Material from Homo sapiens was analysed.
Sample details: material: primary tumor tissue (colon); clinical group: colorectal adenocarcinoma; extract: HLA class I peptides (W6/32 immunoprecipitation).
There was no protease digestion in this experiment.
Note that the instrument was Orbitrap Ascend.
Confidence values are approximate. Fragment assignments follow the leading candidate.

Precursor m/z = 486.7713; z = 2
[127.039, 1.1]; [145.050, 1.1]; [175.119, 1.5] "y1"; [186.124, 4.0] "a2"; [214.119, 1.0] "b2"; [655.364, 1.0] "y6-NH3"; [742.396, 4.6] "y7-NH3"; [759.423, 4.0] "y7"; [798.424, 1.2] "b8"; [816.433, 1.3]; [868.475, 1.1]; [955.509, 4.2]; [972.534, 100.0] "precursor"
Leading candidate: NVSAAAQRR (prob. 0.90)
Precursor error: +2.0 ppm
Matched intensity: 93%
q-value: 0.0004
From protein: Heterogeneous nuclear ribonucleoprotein U (HNRNPU, Q00839)
Position in protein: 583-591
Organism: Homo sapiens
Neutral mass: 971.528 Da